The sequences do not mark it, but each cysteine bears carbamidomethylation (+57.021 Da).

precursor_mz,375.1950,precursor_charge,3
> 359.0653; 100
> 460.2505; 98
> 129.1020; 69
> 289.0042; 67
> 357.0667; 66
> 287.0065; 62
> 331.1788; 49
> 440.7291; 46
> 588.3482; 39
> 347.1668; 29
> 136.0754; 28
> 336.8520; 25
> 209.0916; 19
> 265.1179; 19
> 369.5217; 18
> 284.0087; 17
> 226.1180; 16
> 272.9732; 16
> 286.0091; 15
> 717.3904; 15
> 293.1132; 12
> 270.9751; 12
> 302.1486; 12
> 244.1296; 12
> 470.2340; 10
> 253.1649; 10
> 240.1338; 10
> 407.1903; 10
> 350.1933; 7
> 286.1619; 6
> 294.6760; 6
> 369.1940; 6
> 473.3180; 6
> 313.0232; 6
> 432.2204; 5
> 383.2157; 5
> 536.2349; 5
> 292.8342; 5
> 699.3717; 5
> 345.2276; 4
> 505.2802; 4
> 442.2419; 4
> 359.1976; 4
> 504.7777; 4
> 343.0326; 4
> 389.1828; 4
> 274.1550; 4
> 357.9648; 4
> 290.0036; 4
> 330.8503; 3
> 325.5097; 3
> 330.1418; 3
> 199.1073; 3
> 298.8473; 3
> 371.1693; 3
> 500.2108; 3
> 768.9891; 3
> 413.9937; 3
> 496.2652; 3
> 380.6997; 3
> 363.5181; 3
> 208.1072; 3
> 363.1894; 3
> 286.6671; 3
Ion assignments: 136.0754 imm(Y), 226.1180 b_2-H2O, 244.1296 b_2, 286.1619 y_5-NH3²⁺, 294.6760 y_5²⁺, 330.1418 y_3-NH3, 336.8520 y_8³⁺, 347.1668 y_3, 350.1933 y_6-H2O²⁺, 359.1976 y_6²⁺, 369.1940 precursor-H2O³⁺, 369.5217 precursor-NH3³⁺, 380.6997 b_6-NH3²⁺, 389.1828 b_3-H2O, 407.1903 b_3, 432.2204 y_7-NH3²⁺, 440.7291 y_7²⁺, 442.2419 y_4-H2O, 460.2505 y_4, 496.2652 y_8-NH3²⁺, 504.7777 y_8²⁺, 505.2802 y_8²⁺ iso1, 536.2349 b_4, 588.3482 y_5, 699.3717 y_6-H2O, 717.3904 y_6
What it could be:
1. DKYEKLRGD | 99%
Modified residues: none; Matched intensity: 39%; Cleavages seen: 6 of 8; Order not shown by the fragments: R7-D9

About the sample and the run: Taxon: Homo sapiens. Precursor fragmentation: HCD.